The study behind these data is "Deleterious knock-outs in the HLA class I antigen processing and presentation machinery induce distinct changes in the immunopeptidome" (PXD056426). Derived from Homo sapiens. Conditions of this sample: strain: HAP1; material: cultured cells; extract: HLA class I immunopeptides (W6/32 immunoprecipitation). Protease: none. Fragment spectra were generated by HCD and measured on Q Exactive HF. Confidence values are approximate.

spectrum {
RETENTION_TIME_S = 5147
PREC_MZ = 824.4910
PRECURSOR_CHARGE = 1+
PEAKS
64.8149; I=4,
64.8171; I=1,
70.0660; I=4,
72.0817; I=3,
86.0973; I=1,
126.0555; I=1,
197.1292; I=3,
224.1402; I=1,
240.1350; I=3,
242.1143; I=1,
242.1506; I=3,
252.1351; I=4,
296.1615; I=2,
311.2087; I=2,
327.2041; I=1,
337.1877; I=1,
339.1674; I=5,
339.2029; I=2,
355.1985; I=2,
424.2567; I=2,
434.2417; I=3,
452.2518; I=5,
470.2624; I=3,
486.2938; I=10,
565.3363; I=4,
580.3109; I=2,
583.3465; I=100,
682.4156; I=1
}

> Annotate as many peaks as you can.
y6: 583.3465
y5: 486.2938
int(PPGSL): 452.2518
int(PPGS): 339.1674
int(PPG): 252.1351
y6-H2O: 565.3363
imm P: 70.0660
b3: 242.1506
imm V: 72.0817
int(VP): 197.1292
b4: 339.2029
int(PGSL): 355.1985
b7: 580.3109
a4: 311.2087
y7: 682.4156
int(PGS): 242.1143
imm L/I: 86.0973

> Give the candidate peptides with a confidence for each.
  AAVPPGSLL (prob. 85%)
  AAVPPEKL (prob. 5%)

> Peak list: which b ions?
b3, b4 and b7.

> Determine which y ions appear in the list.
y5, y6 and y7.